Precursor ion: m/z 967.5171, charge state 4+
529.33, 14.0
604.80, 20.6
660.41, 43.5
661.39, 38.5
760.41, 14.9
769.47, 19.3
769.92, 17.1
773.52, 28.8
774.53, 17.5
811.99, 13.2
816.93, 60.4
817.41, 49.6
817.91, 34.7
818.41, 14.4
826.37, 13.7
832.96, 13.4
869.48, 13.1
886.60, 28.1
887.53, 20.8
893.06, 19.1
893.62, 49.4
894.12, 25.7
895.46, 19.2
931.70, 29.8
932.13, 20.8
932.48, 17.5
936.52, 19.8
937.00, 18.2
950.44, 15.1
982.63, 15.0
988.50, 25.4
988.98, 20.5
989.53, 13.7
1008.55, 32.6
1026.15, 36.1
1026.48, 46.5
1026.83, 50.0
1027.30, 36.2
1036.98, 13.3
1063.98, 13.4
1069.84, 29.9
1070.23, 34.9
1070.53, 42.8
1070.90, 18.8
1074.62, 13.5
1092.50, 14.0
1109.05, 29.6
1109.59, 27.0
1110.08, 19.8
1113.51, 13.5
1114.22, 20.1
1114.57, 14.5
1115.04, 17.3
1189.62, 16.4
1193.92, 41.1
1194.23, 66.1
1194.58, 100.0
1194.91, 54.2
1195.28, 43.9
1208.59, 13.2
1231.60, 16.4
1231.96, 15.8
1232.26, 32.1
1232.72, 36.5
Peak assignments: [(529.33, "y4"), (660.41, "y5 +M"), (773.52, "y6 +I"), (886.60, "y7 +L"), (1074.62, "y9 +ST"), (1189.62, "y10 +D"), (1109.05, "y16²⁺"), (895.46, "b6"), (1008.55, "b7 +I"), (1208.59, "b9 +AE"), (869.48, "b14²⁺ or y7-NH3"), (774.53, "y6 13C")]
Ranked matches: {"(tmtpro)-AAFDDAIAELDTLSEESYK(tmtpro)DSTLIMQLLR": 0.90}
Modified residues: a TMTpro tag on the N-terminus and a TMTpro tag on K19
Elemental formula: C158[13C]14H278N36[15N]4O57S
Monoisotopic mass: 3866.0156 Da
Matched intensity: 15%
Bonds covered: 10 of 28
Protein: 14-3-3 protein epsilon (YWHAE, P62258)
Location: 197-225
Organism: Homo sapiens

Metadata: organism=Homo sapiens. The proteins were cleaved with trypsin. The fragments were produced by CID. Fragment m/z values are accurate only to about 0.5.